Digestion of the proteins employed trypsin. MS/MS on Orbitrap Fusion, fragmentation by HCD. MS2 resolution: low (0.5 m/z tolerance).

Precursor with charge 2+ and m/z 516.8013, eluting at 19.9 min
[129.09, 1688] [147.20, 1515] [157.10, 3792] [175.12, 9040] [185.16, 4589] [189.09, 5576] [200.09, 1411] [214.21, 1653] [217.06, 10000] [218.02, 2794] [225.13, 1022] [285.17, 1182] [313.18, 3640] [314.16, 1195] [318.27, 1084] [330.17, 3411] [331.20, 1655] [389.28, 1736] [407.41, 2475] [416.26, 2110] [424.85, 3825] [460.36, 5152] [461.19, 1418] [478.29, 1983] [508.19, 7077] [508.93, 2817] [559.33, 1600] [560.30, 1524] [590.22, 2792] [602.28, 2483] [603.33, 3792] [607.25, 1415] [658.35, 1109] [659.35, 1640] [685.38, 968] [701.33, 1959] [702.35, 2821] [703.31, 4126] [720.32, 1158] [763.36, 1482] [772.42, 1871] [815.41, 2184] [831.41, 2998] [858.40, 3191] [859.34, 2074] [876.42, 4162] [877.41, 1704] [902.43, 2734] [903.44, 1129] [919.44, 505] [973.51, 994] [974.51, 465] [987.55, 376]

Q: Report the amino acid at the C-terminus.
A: Arginine [R].

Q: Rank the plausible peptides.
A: LAQLEFRR (0.99)

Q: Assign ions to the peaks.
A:
a2 157.10
y1 175.12
b2 185.16
a3 285.17
b3 313.18
y2 331.20
y6(2+) 424.85
y7(2+) or y3-H2O 460.36
y3 478.29
p-H2O(2+) 508.19
y4 607.25
b6-NH3 685.38
b6 702.35
y5 720.32
y6-NH3 831.41
b7 858.40
b7 M+1 859.34
y7-NH3 902.43
y7-NH3 M+1 903.44
y7 919.44

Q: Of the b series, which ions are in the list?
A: b2, b3, b6 and b7.

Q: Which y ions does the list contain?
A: y1, y2, y3, y4, y5, y6 and y7.

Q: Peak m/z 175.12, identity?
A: You are looking at y1 at m/z 175.12, which corresponds to the last residue (R), charge 1+.

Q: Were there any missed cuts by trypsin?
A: n = 1; after R7.